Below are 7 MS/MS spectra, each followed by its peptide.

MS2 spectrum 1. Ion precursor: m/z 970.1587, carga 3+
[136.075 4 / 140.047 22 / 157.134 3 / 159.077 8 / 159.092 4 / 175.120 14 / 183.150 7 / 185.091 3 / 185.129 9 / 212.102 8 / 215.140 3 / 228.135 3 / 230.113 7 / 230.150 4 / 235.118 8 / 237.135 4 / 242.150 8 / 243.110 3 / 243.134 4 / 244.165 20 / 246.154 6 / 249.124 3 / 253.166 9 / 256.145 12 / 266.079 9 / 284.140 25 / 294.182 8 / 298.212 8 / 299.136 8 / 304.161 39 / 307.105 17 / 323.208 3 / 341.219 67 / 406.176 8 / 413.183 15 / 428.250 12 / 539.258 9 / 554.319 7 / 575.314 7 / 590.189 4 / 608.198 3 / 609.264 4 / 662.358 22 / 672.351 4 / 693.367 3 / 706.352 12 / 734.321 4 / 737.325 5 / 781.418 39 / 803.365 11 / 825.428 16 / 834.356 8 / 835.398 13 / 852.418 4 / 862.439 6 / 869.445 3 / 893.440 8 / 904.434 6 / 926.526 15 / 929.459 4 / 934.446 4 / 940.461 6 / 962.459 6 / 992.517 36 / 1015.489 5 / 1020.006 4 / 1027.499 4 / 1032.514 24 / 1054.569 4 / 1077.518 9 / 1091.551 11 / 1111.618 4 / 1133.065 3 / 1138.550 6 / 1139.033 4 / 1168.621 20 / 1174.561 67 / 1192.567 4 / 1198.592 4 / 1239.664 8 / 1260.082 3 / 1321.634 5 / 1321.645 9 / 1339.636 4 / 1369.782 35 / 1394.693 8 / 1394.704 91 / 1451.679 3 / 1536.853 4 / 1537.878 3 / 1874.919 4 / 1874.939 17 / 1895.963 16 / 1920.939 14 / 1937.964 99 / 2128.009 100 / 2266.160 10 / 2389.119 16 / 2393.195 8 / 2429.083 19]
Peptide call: KTPWEGGLYPITLEFPHDYPHSPPK as its M+2 isotope (confident)
Elemental formula: C139H196N32O37
Fragment annotation: immonium Y 136.075, immonium W 159.092, internal GGL 228.135, b2+ 230.150, y2+ 244.165, y3-H2O+ 323.208, y3+ 341.219, internal PWE 413.183, y4+ 428.250, y9++ 539.258, internal PITLE 554.319, y6+ 662.358, b12++ 672.351, y7+ 825.428, b8-NH3+ 852.418, b8+ 869.445, y16-NH3++ 929.459, y8+ 940.461, b9-NH3+ 1015.489, b9+ 1032.514, y9+ 1077.518, y20++ 1133.065, y10+ 1174.561, y11+ 1321.634, y16+ 1874.939

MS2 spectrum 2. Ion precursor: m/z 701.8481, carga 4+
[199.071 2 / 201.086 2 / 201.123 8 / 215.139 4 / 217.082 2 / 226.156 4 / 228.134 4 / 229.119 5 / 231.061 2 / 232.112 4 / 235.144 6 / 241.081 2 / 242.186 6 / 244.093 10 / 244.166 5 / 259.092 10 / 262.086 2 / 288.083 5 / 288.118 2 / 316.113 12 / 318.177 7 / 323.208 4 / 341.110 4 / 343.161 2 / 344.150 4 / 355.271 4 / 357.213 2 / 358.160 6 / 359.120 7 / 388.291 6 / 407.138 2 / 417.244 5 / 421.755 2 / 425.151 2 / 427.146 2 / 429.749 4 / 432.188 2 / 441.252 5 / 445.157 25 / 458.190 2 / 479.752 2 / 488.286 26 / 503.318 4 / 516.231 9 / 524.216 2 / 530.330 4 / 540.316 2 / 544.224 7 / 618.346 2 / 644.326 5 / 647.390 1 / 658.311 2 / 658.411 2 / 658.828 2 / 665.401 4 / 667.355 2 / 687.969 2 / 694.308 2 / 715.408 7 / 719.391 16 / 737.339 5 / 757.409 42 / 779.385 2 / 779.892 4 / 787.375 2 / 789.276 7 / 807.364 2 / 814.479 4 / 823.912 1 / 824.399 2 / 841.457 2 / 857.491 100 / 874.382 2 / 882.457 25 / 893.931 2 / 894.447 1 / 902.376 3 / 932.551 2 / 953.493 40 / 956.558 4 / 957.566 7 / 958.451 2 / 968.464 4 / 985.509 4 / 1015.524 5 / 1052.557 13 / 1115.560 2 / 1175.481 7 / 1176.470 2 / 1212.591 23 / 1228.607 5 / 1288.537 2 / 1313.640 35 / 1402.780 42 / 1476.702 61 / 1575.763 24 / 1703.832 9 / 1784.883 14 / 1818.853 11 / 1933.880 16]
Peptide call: LKLSEADIDDGAVYTC[+57.0215]VAYTDDKLK as its M+1 isotope (confident)
Elemental formula: C122H195N29O44S
Fragment annotation: internal SE-H2O 199.071, internal EA 201.086, internal LS 201.123, internal SE 217.082, internal GAV 228.134, internal DI 229.119, internal DD 231.061, b2+ 242.186, internal DGA 244.093, internal TC[+57.0215] 262.086, internal DDG 288.083, internal SEA 288.118, internal EAD 316.113, internal DGAV 343.161, b3+ 355.271, internal DKL 357.213, internal DDGA 359.120, y3+ 388.291, internal YTC[+57.0215]-H2O 407.138, internal YTC[+57.0215] 425.151, internal TC[+57.0215]VA 432.188, y4+ 503.318, internal VYTC[+57.0215] 524.216, y5+ 618.346, y6+ 719.391, b7+ 757.409, y13-H2O++ 779.385, y13-H2O++ 13C 779.892, y14++ 823.912, y7+ 882.457, y8+ 953.493, y9+ 1052.557, y10+ 1212.591, b12+ 1228.607, y11+ 1313.640, y12+ 1476.702, y13+ 1575.763, y15+ 1703.832, y16+ 1818.853, y17+ 1933.880

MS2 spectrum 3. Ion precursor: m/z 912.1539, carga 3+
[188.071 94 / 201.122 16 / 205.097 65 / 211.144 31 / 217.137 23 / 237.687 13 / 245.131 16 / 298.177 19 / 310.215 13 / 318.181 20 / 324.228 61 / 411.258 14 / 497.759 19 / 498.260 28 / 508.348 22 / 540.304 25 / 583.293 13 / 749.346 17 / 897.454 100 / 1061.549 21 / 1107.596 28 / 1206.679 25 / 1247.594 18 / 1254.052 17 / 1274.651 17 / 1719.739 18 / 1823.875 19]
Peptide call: YLLQHGANPLVEDDTGVSPLLIAIW (fairly confident)
Elemental formula: C127H196N30O37
Fragment annotation: y1+ 205.097, internal SPL 298.177, internal PLV 310.215, y2+ 318.181, internal PLL 324.228, internal SPLL 411.258, b9++ 497.759, internal PLLIA 508.348, b8+ 897.454, b10+ 1107.596

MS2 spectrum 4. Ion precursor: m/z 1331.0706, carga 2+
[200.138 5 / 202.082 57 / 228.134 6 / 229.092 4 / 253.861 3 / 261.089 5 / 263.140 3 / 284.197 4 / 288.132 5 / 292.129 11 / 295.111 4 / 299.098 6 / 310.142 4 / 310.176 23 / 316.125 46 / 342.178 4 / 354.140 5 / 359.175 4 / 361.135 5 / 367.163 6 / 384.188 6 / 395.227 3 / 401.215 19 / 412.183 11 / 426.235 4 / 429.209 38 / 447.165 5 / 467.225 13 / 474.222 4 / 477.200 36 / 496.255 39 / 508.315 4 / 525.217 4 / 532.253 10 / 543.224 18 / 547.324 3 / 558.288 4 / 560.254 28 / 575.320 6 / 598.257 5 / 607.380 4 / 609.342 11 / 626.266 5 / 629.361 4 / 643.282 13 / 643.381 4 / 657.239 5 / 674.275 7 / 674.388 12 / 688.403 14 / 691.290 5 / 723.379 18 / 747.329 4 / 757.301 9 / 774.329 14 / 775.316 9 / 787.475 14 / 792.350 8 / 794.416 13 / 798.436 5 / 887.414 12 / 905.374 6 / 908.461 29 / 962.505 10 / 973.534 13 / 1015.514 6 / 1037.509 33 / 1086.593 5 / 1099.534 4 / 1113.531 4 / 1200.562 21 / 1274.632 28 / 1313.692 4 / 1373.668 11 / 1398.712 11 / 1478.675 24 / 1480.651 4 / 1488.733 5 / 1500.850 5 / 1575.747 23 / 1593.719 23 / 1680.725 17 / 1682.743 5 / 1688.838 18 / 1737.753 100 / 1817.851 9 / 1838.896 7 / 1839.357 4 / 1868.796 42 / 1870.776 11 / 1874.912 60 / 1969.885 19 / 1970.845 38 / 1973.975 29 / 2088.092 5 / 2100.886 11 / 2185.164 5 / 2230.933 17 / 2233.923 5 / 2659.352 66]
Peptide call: SNNIMMTMGSDFMYENANLWYK as its M+1 isotope (confident)
Elemental formula: C116H170N28O36S4
Fragment annotation: internal NI-CO 200.138, b2+ 202.082, internal NI 228.134, internal NN 229.092, a3+ 288.132, internal MY 295.111, b3-NH3+ 299.098, y2+ 310.176, b3+ 316.125, internal NNI 342.178, internal NIM 359.175, a4+ 401.215, b4-NH3+ 412.183, b4+ 429.209, y3+ 496.255, a5+ 532.253, b5-NH3+ 543.224, b5+ 560.254, y4+ 609.342, b6+ 691.290, y5+ 723.379, b7-H2O+ 774.329, b7-NH3+ 775.316, y6+ 794.416, b8-H2O+ 905.374, y7+ 908.461, y8+ 1037.509, y9+ 1200.562, y11+ 1478.675, y13+ 1680.725, y14+ 1737.753, y15+ 1868.796, y17+ 2100.886

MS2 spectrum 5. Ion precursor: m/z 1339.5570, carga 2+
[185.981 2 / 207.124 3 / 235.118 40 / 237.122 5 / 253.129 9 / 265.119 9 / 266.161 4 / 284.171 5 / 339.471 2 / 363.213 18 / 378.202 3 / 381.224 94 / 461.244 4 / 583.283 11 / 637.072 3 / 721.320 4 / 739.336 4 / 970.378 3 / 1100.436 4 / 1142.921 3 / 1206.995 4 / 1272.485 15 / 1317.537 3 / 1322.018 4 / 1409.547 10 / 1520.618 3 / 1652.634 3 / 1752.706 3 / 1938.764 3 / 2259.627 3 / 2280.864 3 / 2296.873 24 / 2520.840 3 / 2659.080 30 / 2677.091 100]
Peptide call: TYLTMEWTNQHGC[+57.0215]GGNEDSDPHK as its M+1 isotope (fairly confident)
Elemental formula: C111H161N33O41S2
Fragment annotation: internal PH-CO 207.124, internal PH 235.118, a2+ 237.122, b2+ 265.119, y2-H2O+ 266.161, y2+ 284.171, y3-H2O+ 363.213, b3+ 378.202, y3+ 381.224, b4-H2O+ 461.244, y5+ 583.283, b6-H2O+ 721.320, b6+ 739.336, y21++ 1206.995, y12+ 1272.485, y13+ 1409.547, y16+ 1752.706, y17+ 1938.764, b20+ 2296.873, p+ 2677.091

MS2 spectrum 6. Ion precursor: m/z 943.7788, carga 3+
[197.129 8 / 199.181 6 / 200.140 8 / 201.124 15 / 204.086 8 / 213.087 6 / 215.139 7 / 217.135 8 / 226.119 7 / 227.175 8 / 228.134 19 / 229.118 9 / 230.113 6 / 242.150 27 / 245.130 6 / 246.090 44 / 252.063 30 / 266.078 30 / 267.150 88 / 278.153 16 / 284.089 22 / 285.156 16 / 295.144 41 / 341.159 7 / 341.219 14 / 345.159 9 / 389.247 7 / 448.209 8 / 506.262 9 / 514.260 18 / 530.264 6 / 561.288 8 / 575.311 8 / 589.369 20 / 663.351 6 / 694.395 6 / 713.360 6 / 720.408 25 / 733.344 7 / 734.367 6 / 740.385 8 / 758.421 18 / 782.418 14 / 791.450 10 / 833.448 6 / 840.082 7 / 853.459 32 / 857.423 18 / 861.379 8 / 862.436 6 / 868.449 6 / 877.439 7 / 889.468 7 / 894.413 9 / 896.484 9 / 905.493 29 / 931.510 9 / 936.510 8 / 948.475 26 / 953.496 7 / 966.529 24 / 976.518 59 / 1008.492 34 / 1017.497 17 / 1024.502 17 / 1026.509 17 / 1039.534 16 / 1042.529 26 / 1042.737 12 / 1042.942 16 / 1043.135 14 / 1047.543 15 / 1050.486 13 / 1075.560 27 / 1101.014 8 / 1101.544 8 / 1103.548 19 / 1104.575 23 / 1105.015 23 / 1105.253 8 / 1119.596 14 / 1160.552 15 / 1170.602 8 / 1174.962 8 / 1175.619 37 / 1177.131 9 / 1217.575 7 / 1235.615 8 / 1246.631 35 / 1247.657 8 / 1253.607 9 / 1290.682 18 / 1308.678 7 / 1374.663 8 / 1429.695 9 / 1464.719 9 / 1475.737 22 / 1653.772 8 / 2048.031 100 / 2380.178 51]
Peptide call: IMEGVEMAPGWYSAMAQGQAMSLLTR as its M+1 isotope (fairly confident)
Elemental formula: C122H194N32O37S4
Fragment annotation: a2+ 217.135, b2+ 245.130, y3+ 389.247, b5+ 530.264, y5+ 589.369, y6+ 720.408, y7+ 791.450, b8+ 861.379, y9+ 976.518, y10+ 1104.575, y11+ 1175.619, y14+ 1464.719

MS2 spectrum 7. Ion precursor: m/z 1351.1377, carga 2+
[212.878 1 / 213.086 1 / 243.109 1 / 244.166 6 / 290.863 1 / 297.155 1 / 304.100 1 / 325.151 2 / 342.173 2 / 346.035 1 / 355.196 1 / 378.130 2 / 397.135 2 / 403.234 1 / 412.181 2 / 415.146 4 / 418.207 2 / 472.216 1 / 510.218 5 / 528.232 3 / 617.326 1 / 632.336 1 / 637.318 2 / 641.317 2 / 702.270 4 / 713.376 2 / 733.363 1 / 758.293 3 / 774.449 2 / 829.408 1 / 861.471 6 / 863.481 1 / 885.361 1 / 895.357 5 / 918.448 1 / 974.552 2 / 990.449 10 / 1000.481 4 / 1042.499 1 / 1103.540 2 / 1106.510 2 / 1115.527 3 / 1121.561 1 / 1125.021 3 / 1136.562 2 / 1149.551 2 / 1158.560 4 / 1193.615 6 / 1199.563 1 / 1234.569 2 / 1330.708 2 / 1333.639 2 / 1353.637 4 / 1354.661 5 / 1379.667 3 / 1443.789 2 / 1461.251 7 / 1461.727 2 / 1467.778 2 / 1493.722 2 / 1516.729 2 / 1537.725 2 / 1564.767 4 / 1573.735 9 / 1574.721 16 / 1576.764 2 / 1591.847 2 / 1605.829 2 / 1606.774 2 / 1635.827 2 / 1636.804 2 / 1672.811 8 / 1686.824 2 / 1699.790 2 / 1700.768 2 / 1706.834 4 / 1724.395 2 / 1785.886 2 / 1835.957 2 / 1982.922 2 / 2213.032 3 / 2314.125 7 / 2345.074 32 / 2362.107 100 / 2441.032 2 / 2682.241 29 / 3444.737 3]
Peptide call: QNVFDDFQAAANYLISHEYTEPK as its M+1 isotope (fairly confident)
Elemental formula: C122H174N30O40
Fragment annotation: b2+ 243.109, y2+ 244.166, b3-NH3+ 325.151, b3+ 342.173, y3-H2O+ 355.196, b4-NH3+ 472.216, y5+ 637.318, b6-NH3+ 702.270, y8+ 990.449, y9+ 1103.540, y19++ 1106.510, y11+ 1379.667, y12+ 1493.722, y13+ 1564.767, y14+ 1635.827, y15+ 1706.834

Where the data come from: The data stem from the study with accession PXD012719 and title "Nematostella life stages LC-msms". This one is from Nematostella vectensis. Digested with trypsin. The mass spectrometer used for acquisition was Q Exactive. Multiply charged fragments may be listed at their singly charged m/z, since the data were charge-deconvoluted.